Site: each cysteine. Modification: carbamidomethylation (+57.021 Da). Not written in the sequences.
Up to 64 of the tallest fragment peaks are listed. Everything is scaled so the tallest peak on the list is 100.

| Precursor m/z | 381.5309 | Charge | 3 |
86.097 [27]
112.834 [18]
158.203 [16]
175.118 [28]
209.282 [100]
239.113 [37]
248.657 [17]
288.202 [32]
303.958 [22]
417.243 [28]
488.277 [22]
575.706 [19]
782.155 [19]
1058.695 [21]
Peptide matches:
1. THLDTSAELR [0.99]
Monoisotopic mass: 1141.5728 Da
Precursor error: -1.6 ppm
Share of listed intensity explained: 43%
Backbone bonds with an ion: 5 of 9
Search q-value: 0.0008
From protein: SAM domain-containing protein (PPFIA2, A0ABI7XKA7)
Position in protein: 576-585
Protein's organism: Felis catus
Observed mass: 1141.571 Da
Order taken from the database: T1-H2, L3-S6
Peak assignments:
immonium L/I: 86.097
y1: 175.118
b2: 239.113
y2: 288.202
y3: 417.243
y4: 488.277

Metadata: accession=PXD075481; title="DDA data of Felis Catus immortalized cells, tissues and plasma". The sample was obtained from Felis catus. Recorded for this sample: material: brain tissue; health: healthy. The proteins had been digested by trypsin. Precursors were fragmented using HCD; instrument: Q Exactive HF.